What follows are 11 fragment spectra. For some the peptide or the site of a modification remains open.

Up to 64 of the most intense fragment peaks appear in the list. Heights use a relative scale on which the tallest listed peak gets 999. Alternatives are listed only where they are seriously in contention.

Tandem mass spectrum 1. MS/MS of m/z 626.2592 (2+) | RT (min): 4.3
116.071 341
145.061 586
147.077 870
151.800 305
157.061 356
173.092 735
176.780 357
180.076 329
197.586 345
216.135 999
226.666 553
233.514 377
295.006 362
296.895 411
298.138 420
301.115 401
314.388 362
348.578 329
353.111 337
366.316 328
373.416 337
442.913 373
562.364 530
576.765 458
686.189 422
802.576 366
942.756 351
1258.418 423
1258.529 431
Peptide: unassigned

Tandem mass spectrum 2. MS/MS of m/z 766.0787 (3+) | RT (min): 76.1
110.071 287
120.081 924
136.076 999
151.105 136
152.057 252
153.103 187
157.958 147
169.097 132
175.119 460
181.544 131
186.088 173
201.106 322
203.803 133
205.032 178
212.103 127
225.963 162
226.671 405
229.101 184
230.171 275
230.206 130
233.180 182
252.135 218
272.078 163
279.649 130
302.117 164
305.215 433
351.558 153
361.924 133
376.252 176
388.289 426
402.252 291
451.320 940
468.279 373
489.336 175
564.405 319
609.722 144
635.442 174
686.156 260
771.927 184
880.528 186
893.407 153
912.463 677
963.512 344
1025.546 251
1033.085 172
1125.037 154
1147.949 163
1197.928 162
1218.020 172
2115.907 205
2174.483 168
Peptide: (tmtpro)-YTLDDLYPMMNALK(tmtpro)
Match confidence: 95%
Formula: C92[13C]14H168N18[15N]4O29S2; Share of listed intensity explained: 32%; Bonds covered: 7 of 13
Identified fragments:
110.071 287 ?
120.081 924 ?
136.076 999 immonium Y
151.105 136 ?
152.057 252 ?
153.103 187 ?
157.958 147 ?
169.097 132 ?
175.119 460 ?
181.544 131 ?
186.088 173 ?
201.106 322 ?
203.803 133 ?
205.032 178 ?
212.103 127 ?
225.963 162 ?
226.671 405 ?
229.101 184 ?
230.171 275 ?
230.206 130 ?
233.180 182 ?
252.135 218 ?
272.078 163 ?
279.649 130 ?
302.117 164 ?
305.215 433 tag ion
351.558 153 ?
361.924 133 ?
376.252 176 ?
388.289 426 ?
402.252 291 ?
451.320 940 y1
468.279 373 b1
489.336 175 ?
564.405 319 y2
609.722 144 ?
635.442 174 y3
686.156 260 ?
771.927 184 ?
880.528 186 y5
893.407 153 ?
912.463 677 b5
963.512 344 ?
1025.546 251 b6
1033.085 172 ?
1125.037 154 ?
1147.949 163 ?
1197.928 162 ?
1218.020 172 ?
2115.907 205 ?
2174.483 168 ?

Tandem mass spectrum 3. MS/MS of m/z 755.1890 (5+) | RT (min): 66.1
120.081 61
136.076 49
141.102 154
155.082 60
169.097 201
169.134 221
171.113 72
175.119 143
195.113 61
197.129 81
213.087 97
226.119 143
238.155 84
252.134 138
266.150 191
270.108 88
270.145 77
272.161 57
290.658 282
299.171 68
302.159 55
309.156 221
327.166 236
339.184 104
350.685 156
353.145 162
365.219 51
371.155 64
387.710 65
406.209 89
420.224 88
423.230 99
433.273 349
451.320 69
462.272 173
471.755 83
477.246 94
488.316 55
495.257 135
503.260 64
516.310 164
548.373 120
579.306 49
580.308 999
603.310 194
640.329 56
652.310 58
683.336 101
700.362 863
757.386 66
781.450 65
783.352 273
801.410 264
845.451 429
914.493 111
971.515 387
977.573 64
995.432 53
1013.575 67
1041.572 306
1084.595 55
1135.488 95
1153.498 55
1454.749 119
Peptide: (tmtpro)-GAM(ox)PPAPVPAGTPAPPGPATMMPDGTLGLTPPTTER
Match confidence: 90%
Formula: C159[13C]7H268N40[15N]2O51S3; Share of listed intensity explained: 75%; Bonds covered: 12 of 35
Identified fragments:
120.081 61 ?
136.076 49 ?
141.102 154 int PA-CO
155.082 60 int PG
169.097 201 int PA
169.134 221 int PV-CO
171.113 72 int LG
175.119 143 y1
195.113 61 int PP
197.129 81 int PV
213.087 97 int PD
226.119 143 int PAG
238.155 84 ?
252.134 138 int PPG
266.150 191 int PPA
270.108 88 int PDG
270.145 77 int TPA
272.161 57 int GTL
290.658 282 ?
299.171 68 ?
302.159 55 y5++
309.156 221 ?
327.166 236 int PAGT
339.184 104 ?
350.685 156 y6++
353.145 162 ?
365.219 51 int PAPV
371.155 64 int PDGT
387.710 65 ?
406.209 89 ?
420.224 88 int PAPPG
423.230 99 ?
433.273 349 b2
451.320 69 ?
462.272 173 int PPAPV
471.755 83 ?
477.246 94 ?
488.316 55 ?
495.257 135 int PAGTPA
503.260 64 ?
516.310 164 b3-CH4SO
548.373 120 ?
579.306 49 ?
580.308 999 b3
603.310 194 y5
640.329 56 ?
652.310 58 ?
683.336 101 y6-NH3
700.362 863 y6
757.386 66 ?
781.450 65 b6-CH4SO
783.352 273 ?
801.410 264 y7
845.451 429 b6
914.493 111 y8
971.515 387 y9
977.573 64 b8-CH4SO
995.432 53 ?
1013.575 67 a8
1041.572 306 b8
1084.595 55 y10
1135.488 95 ?
1153.498 55 ?
1454.749 119 y14

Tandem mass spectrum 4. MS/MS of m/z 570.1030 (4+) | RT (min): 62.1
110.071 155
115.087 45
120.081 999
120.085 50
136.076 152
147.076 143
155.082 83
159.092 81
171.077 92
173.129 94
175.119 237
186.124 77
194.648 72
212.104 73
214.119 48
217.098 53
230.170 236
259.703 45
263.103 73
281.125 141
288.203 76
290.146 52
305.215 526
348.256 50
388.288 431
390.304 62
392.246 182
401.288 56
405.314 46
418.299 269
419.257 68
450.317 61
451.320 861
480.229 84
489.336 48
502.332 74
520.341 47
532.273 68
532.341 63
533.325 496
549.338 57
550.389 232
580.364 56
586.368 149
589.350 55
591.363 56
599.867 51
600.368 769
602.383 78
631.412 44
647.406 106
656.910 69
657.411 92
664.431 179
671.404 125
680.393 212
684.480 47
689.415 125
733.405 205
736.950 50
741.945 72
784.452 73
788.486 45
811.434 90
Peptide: (tmtpro)-IDFSK(tmtpro)LTSLNVK(tmtpro)
Match confidence: 99%
Formula: C86[13C]21H180N18[15N]6O28; Share of listed intensity explained: 55%; Bonds covered: 8 of 11
Identified fragments:
110.071 155 ?
115.087 45 ?
120.081 999 immonium F
120.085 50 ?
136.076 152 ?
147.076 143 ?
155.082 83 ?
159.092 81 ?
171.077 92 ?
173.129 94 ?
175.119 237 ?
186.124 77 int NV-CO
194.648 72 ?
212.104 73 ?
214.119 48 int NV
217.098 53 ?
230.170 236 ?
259.703 45 ?
263.103 73 int DF
281.125 141 ?
288.203 76 ?
290.146 52 ?
305.215 526 tag ion
348.256 50 ?
388.288 431 ?
390.304 62 a1
392.246 182 ?
401.288 56 ?
405.314 46 ?
418.299 269 b1
419.257 68 ?
450.317 61 ?
451.320 861 y1
480.229 84 ?
489.336 48 ?
502.332 74 int SK(tmtpro)-H2O
520.341 47 int SK(tmtpro)
532.273 68 ?
532.341 63 ?
533.325 496 b2
549.338 57 ?
550.389 232 y2
580.364 56 ?
586.368 149 ?
589.350 55 ?
591.363 56 b5-H2O++
599.867 51 ?
600.368 769 b5++
602.383 78 ?
631.412 44 ?
647.406 106 y3-NH3
656.910 69 b6++
657.411 92 b6++ iso1
664.431 179 y3
671.404 125 ?
680.393 212 b3
684.480 47 ?
689.415 125 ?
733.405 205 ?
736.950 50 ?
741.945 72 b8-H2O++
784.452 73 ?
788.486 45 ?
811.434 90 ?

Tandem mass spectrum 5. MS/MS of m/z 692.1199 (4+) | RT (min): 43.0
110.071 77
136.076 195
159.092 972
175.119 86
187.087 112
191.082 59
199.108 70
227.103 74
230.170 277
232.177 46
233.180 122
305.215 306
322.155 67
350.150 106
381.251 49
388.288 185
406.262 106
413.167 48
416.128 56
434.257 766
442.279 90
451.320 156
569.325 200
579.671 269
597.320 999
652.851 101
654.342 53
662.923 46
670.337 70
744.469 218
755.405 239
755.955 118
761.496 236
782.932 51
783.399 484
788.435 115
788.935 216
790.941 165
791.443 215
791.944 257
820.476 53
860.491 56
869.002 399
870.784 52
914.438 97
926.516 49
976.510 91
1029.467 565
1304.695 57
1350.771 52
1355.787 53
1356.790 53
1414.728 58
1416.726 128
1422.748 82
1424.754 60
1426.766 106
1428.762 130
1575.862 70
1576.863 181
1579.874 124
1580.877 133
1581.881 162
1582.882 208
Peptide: (tmtpro)-EYWMDPEGEMK(tmtpro)PGRK(tmtpro)
Match confidence: 99%
Formula: C105[13C]21H196N24[15N]6O34S2; Share of listed intensity explained: 63%; Bonds covered: 10 of 14
Identified fragments:
110.071 77 ?
136.076 195 immonium Y
159.092 972 immonium W
175.119 86 ?
187.087 112 ?
191.082 59 ?
199.108 70 int PE-CO
227.103 74 int PE
230.170 277 ?
232.177 46 ?
233.180 122 ?
305.215 306 tag ion
322.155 67 int YW-CO
350.150 106 int YW
381.251 49 y4++
388.288 185 ?
406.262 106 a1
413.167 48 int PEGE
416.128 56 ?
434.257 766 b1
442.279 90 ?
451.320 156 y1
569.325 200 a2
579.671 269 y10+++
597.320 999 b2
652.851 101 ?
654.342 53 ?
662.923 46 y6++
670.337 70 ?
744.469 218 y4-NH3
755.405 239 a3
755.955 118 y8++
761.496 236 y4
782.932 51 ?
783.399 484 b3
788.435 115 ?
788.935 216 ?
790.941 165 ?
791.443 215 ?
791.944 257 ?
820.476 53 y9++
860.491 56 y10-NH3++
869.002 399 y10++
870.784 52 ?
914.438 97 b4
926.516 49 y11++
976.510 91 int PEGEMK(tmtpro)
1029.467 565 b5
1304.695 57 ?
1350.771 52 ?
1355.787 53 ?
1356.790 53 ?
1414.728 58 ?
1416.726 128 ?
1422.748 82 ?
1424.754 60 ?
1426.766 106 ?
1428.762 130 ?
1575.862 70 ?
1576.863 181 ?
1579.874 124 ?
1580.877 133 ?
1581.881 162 ?
1582.882 208 ?

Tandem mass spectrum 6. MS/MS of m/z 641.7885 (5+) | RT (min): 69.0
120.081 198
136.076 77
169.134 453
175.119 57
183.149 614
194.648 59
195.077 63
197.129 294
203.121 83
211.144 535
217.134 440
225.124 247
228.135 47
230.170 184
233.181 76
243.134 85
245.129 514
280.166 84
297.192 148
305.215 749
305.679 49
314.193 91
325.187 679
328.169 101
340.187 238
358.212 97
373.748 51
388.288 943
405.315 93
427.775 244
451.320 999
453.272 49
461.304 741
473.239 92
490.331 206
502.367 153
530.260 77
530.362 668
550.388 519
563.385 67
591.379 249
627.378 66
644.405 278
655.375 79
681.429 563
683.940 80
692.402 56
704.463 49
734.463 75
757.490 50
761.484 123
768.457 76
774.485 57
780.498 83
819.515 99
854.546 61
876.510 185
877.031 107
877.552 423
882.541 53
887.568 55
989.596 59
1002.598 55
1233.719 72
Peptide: (ac)-SLPLNPK(tmtpro)PFLNGLTGK(tmtpro)PVMVK(tmtpro)
Match confidence: 99%
Formula: C131[13C]21H253N29[15N]6O36S; Share of listed intensity explained: 43%; Bonds covered: 11 of 20
Identified fragments:
120.081 198 immonium F
136.076 77 ?
169.134 453 ?
175.119 57 ?
183.149 614 ?
194.648 59 ?
195.077 63 ?
197.129 294 ?
203.121 83 ?
211.144 535 ?
217.134 440 ?
225.124 247 b2-H2O
228.135 47 ?
230.170 184 ?
233.181 76 ?
243.134 85 b2
245.129 514 ?
280.166 84 ?
297.192 148 ?
305.215 749 tag ion
305.679 49 ?
314.193 91 ?
325.187 679 int PLN
328.169 101 int PVM
340.187 238 b3
358.212 97 int PFL
373.748 51 ?
388.288 943 ?
405.315 93 ?
427.775 244 ?
451.320 999 y1
453.272 49 b4
461.304 741 ?
473.239 92 ?
490.331 206 ?
502.367 153 ?
530.260 77 ?
530.362 668 ?
550.388 519 y2
563.385 67 ?
591.379 249 int TGK(tmtpro)
627.378 66 ?
644.405 278 int NPK(tmtpro)
655.375 79 ?
681.429 563 y3
683.940 80 y7++
692.402 56 ?
704.463 49 int LTGK(tmtpro)
734.463 75 y8++
757.490 50 int LNPK(tmtpro)
761.484 123 ?
768.457 76 ?
774.485 57 int PK(tmtpro)PF
780.498 83 y4
819.515 99 y10++
854.546 61 int PLNPK(tmtpro)
876.510 185 ?
877.031 107 ?
877.552 423 y5
882.541 53 ?
887.568 55 int PK(tmtpro)PFL
989.596 59 ?
1002.598 55 ?
1233.719 72 ?

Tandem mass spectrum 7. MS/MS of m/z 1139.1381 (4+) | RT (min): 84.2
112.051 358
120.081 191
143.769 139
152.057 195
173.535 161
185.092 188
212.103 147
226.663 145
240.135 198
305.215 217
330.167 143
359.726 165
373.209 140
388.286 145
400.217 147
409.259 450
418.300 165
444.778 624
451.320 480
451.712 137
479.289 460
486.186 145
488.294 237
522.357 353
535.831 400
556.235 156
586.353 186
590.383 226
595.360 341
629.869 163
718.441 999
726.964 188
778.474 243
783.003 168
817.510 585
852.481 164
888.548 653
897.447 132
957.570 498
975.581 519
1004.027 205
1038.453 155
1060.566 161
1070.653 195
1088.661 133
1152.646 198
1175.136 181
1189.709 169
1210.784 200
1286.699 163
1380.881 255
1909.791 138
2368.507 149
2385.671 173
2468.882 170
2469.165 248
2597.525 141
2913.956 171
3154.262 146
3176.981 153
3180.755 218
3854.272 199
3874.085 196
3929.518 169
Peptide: (tmtpro)-LTAQVASLTSELTTLNATIQQQDQELAGLK(tmtpro)QQAK(tmtpro)
Match confidence: 90%
Formula: C179[13C]21H341N47[15N]6O65; Share of listed intensity explained: 43%; Bonds covered: 14 of 33
Identified fragments:
112.051 358 ?
120.081 191 ?
143.769 139 ?
152.057 195 ?
173.535 161 ?
185.092 188 ?
212.103 147 ?
226.663 145 ?
240.135 198 ?
305.215 217 tag ion
330.167 143 int SEL
359.726 165 ?
373.209 140 int ASLT
388.286 145 ?
400.217 147 int TAQV
409.259 450 ?
418.300 165 b1
444.778 624 ?
451.320 480 y1
451.712 137 ?
479.289 460 ?
486.186 145 ?
488.294 237 ?
522.357 353 y2
535.831 400 ?
556.235 156 ?
586.353 186 ?
590.383 226 b3
595.360 341 ?
629.869 163 ?
718.441 999 b4
726.964 188 ?
778.474 243 y4
783.003 168 y9++
817.510 585 b5
852.481 164 ?
888.548 653 b6
897.447 132 ?
957.570 498 b7-H2O
975.581 519 b7
1004.027 205 ?
1038.453 155 ?
1060.566 161 ?
1070.653 195 b8-H2O
1088.661 133 b8
1152.646 198 y15-NH3++
1175.136 181 ?
1189.709 169 b9
1210.784 200 y5
1286.699 163 ?
1380.881 255 y7
1909.791 138 ?
2368.507 149 ?
2385.671 173 ?
2468.882 170 ?
2469.165 248 ?
2597.525 141 ?
2913.956 171 ?
3154.262 146 ?
3176.981 153 ?
3180.755 218 ?
3854.272 199 ?
3874.085 196 ?
3929.518 169 ?

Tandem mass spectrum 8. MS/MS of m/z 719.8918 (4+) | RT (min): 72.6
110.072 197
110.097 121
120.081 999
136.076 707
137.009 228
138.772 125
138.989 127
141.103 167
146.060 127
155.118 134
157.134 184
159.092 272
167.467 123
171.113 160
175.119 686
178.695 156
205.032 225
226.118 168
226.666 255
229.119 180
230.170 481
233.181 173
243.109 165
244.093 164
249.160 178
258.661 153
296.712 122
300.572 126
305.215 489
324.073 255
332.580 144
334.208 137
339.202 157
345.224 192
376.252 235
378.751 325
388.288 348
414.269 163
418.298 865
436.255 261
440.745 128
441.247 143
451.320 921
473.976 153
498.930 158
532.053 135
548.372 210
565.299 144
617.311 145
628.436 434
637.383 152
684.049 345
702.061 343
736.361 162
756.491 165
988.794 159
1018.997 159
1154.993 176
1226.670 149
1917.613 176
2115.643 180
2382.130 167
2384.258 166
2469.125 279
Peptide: (tmtpro)-LPLQANVYPMTTMAYIQDAK(tmtpro)
Match confidence: 90%
Formula: C118[13C]14H212N26[15N]4O36S2; Share of listed intensity explained: 25%; Bonds covered: 5 of 19
Identified fragments:
110.072 197 ?
110.097 121 ?
120.081 999 ?
136.076 707 immonium Y
137.009 228 ?
138.772 125 ?
138.989 127 ?
141.103 167 ?
146.060 127 ?
155.118 134 ?
157.134 184 ?
159.092 272 ?
167.467 123 ?
171.113 160 ?
175.119 686 ?
178.695 156 ?
205.032 225 ?
226.118 168 ?
226.666 255 ?
229.119 180 ?
230.170 481 ?
233.181 173 ?
243.109 165 ?
244.093 164 ?
249.160 178 ?
258.661 153 ?
296.712 122 ?
300.572 126 ?
305.215 489 tag ion
324.073 255 ?
332.580 144 ?
334.208 137 ?
339.202 157 int PLQ
345.224 192 ?
376.252 235 ?
378.751 325 ?
388.288 348 ?
414.269 163 ?
418.298 865 b1
436.255 261 ?
440.745 128 ?
441.247 143 ?
451.320 921 y1
473.976 153 ?
498.930 158 ?
532.053 135 ?
548.372 210 ?
565.299 144 ?
617.311 145 ?
628.436 434 b3
637.383 152 y3
684.049 345 ?
702.061 343 ?
736.361 162 ?
756.491 165 b4
988.794 159 ?
1018.997 159 ?
1154.993 176 ?
1226.670 149 ?
1917.613 176 ?
2115.643 180 ?
2382.130 167 ?
2384.258 166 ?
2469.125 279 ?

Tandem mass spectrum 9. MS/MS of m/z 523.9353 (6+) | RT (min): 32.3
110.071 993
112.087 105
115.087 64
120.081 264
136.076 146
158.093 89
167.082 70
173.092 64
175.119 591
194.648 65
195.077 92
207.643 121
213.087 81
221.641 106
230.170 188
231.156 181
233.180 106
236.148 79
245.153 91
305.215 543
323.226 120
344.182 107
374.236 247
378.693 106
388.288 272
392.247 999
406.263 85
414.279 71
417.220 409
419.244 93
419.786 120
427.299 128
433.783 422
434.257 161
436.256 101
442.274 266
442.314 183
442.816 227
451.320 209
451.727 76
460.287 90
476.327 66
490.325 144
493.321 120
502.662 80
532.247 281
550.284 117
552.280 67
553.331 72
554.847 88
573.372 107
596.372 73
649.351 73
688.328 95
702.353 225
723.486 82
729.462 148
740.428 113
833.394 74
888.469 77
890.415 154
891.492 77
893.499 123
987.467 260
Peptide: (tmtpro)-EK(tmtpro)LEM(ox)EM(ox)EAARHEHQVMLMR
Match confidence: 90%
Formula: C119[13C]14H222N34[15N]4O40S4; Share of listed intensity explained: 32%; Bonds covered: 8 of 19
Identified fragments:
110.071 993 immonium H
112.087 105 immonium R-NH3
115.087 64 ?
120.081 264 ?
136.076 146 ?
158.093 89 y1-NH3
167.082 70 ?
173.092 64 ?
175.119 591 y1
194.648 65 ?
195.077 92 ?
207.643 121 ?
213.087 81 ?
221.641 106 ?
230.170 188 ?
231.156 181 ?
233.180 106 ?
236.148 79 ?
245.153 91 ?
305.215 543 tag ion
323.226 120 ?
344.182 107 ?
374.236 247 ?
378.693 106 ?
388.288 272 ?
392.247 999 ?
406.263 85 a1
414.279 71 ?
417.220 409 ?
419.244 93 y3
419.786 120 ?
427.299 128 ?
433.783 422 b2++
434.257 161 b1
436.256 101 ?
442.274 266 ?
442.314 183 ?
442.816 227 ?
451.320 209 ?
451.727 76 y19^6
460.287 90 ?
476.327 66 ?
490.325 144 b3++
493.321 120 ?
502.662 80 ?
532.247 281 ?
550.284 117 y4
552.280 67 ?
553.331 72 ?
554.847 88 b4++
573.372 107 ?
596.372 73 ?
649.351 73 y5
688.328 95 ?
702.353 225 ?
723.486 82 ?
729.462 148 ?
740.428 113 ?
833.394 74 ?
888.469 77 ?
890.415 154 ?
891.492 77 ?
893.499 123 ?
987.467 260 ?

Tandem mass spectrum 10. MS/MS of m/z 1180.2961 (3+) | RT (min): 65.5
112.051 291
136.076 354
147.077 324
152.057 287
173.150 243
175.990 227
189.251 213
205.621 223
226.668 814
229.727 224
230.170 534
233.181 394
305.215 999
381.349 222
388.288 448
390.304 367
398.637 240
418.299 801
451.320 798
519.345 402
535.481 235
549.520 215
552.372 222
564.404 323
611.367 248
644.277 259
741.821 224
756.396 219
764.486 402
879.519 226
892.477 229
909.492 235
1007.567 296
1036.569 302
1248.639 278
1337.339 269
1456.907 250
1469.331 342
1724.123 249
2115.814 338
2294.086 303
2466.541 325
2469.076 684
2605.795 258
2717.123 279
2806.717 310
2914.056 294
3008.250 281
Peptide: (tmtpro)-ITSGPFEPDLYK(tmtpro)SEMEVQDAELK(tmtpro)
Match confidence: 90%
Formula: C140[13C]21H255N29[15N]6O50S; Share of listed intensity explained: 34%; Bonds covered: 9 of 22
Identified fragments:
112.051 291 ?
136.076 354 immonium Y
147.077 324 ?
152.057 287 ?
173.150 243 ?
175.990 227 ?
189.251 213 ?
205.621 223 ?
226.668 814 ?
229.727 224 ?
230.170 534 ?
233.181 394 ?
305.215 999 tag ion
381.349 222 ?
388.288 448 ?
390.304 367 a1
398.637 240 ?
418.299 801 b1
451.320 798 y1
519.345 402 b2
535.481 235 ?
549.520 215 ?
552.372 222 ?
564.404 323 y2
611.367 248 ?
644.277 259 ?
741.821 224 ?
756.396 219 ?
764.486 402 y4
879.519 226 y5
892.477 229 ?
909.492 235 ?
1007.567 296 y6
1036.569 302 b7
1248.639 278 b9
1337.339 269 ?
1456.907 250 ?
1469.331 342 ?
1724.123 249 ?
2115.814 338 ?
2294.086 303 ?
2466.541 325 ?
2469.076 684 ?
2605.795 258 ?
2717.123 279 ?
2806.717 310 ?
2914.056 294 ?
3008.250 281 ?

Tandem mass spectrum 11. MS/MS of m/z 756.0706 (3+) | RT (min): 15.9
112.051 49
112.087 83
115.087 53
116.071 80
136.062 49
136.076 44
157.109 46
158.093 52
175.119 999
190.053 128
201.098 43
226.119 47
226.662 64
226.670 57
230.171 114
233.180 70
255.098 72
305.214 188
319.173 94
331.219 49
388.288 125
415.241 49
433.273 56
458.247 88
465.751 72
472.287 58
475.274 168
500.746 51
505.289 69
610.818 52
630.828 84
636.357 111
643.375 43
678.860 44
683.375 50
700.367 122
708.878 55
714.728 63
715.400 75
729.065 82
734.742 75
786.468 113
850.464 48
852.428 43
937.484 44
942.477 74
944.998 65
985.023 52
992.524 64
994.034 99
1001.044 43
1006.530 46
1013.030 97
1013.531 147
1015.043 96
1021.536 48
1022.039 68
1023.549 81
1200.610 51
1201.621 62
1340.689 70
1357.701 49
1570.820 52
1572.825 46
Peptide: (ac)-M(ox)EVK(tmtpro)PPPGRPQPDSGRR
Match confidence: 90%
Formula: C90[13C]7H161N29[15N]2O29S; Share of listed intensity explained: 44%; Bonds covered: 5 of 16
Identified fragments:
112.051 49 ?
112.087 83 immonium R-NH3
115.087 53 ?
116.071 80 ?
136.062 49 ?
136.076 44 ?
157.109 46 y1-H2O
158.093 52 y1-NH3
175.119 999 y1
190.053 128 b1
201.098 43 ?
226.119 47 ?
226.662 64 ?
226.670 57 ?
230.171 114 ?
233.180 70 ?
255.098 72 b2-CH4SO
305.214 188 tag ion
319.173 94 ?
331.219 49 y2
388.288 125 ?
415.241 49 ?
433.273 56 ?
458.247 88 y4-NH3
465.751 72 b5-NH3++
472.287 58 ?
475.274 168 y4
500.746 51 ?
505.289 69 int PPPGR
610.818 52 ?
630.828 84 ?
636.357 111 ?
643.375 43 ?
678.860 44 ?
683.375 50 ?
700.367 122 y13-NH3++
708.878 55 y13++
714.728 63 ?
715.400 75 ?
729.065 82 ?
734.742 75 p-CH4SO+++
786.468 113 b4-CH4SO
850.464 48 b4
852.428 43 ?
937.484 44 ?
942.477 74 ?
944.998 65 ?
985.023 52 ?
992.524 64 ?
994.034 99 ?
1001.044 43 ?
1006.530 46 ?
1013.030 97 ?
1013.531 147 ?
1015.043 96 ?
1021.536 48 ?
1022.039 68 ?
1023.549 81 ?
1200.610 51 ?
1201.621 62 ?
1340.689 70 ?
1357.701 49 ?
1570.820 52 ?
1572.825 46 ?

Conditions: Taxonomy: Homo sapiens. Conditions of this sample: strain: LNCaP; material: nuclear lysate. Protein digestion was performed with trypsin. Data were collected with HCD fragmentation on Orbitrap Exploris 480.